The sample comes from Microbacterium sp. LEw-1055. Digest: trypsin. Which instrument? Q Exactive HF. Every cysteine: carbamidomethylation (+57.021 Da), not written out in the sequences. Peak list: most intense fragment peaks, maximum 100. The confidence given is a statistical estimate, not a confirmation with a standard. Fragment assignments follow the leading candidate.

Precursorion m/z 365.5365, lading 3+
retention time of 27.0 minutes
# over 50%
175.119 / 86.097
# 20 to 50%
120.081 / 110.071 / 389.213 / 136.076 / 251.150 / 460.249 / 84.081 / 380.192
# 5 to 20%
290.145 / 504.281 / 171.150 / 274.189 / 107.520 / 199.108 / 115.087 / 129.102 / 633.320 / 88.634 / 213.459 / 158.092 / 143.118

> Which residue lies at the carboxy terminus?
Arginine, symbol R.

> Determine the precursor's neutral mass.
1093.588 Da; that is (m/z − 1.00728) times 3.

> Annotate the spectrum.
ion	m/z
Imm-L/I	86.10
Imm-H	110.07
y(1)-NH3	158.09
y(1)	175.12
b(2)	251.15
y(2)	290.15
b(3)	380.19
y(3)	389.21
y(4)	460.25

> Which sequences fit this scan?
#1 LHELAAAVDR (99%)

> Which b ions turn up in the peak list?
b2 and b3.

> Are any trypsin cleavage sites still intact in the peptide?
Zero.

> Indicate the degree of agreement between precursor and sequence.
The calculated m/z equals 365.5366; accordingly, the error equals -0.3 ppm.

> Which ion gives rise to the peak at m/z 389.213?
m/z 389.213: y(3), the last 3 residues (VDR), charge 1+.